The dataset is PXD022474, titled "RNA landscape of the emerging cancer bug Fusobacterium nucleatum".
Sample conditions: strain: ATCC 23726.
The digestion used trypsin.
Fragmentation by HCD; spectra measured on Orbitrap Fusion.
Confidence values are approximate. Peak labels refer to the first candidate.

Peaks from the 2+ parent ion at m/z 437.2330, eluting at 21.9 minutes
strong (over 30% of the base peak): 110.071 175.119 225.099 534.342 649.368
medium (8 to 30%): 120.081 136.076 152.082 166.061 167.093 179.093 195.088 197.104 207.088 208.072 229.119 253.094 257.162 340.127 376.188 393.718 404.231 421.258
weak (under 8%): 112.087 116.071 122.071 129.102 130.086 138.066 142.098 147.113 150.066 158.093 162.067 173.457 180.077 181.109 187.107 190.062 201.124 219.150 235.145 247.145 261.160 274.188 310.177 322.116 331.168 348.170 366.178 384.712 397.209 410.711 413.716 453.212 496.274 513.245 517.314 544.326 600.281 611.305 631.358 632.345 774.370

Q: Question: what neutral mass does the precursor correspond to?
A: Computed: 872.451 Da. Method: (m/z − 1.00728) × 2.

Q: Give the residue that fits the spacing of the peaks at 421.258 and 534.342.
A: The peaks are 113.084 apart, matching leucine or isoleucine (L/I) with residue mass 113.084.

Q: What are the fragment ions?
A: 110.071 [Imm-H] | 112.087 [Imm-R-NH3] | 120.081 [Imm-F] | 158.093 [y1-NH3] | 175.119 [y1] | 197.104 [a2] | 201.124 [int(DI-CO)] | 207.088 [b2-H2O] | 219.150 [int(FV-CO)] | 225.099 [b2] | 229.119 [int(DI)] | 247.145 [int(FV)] | 253.094 [int(HD)] | 257.162 [y2-NH3] | 261.160 [int(IF)] | 274.188 [y2] | 322.116 [b3-H2O] | 340.127 [b3] | 366.178 [int(HDI)] | 376.188 [int(DIF)] | 384.712 [y6-H2O^2] | 393.718 [y6^2] | 404.231 [y3-NH3] | 421.258 [y3] | 453.212 [b4] | 513.245 [int(HDIF)] | 517.314 [y4-NH3] | 534.342 [y4] | 600.281 [b5] | 631.358 [y5-H2O] | 632.345 [y5-NH3] | 649.368 [y5]

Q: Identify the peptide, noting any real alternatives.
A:
  SHDIFVR (confidence 99%)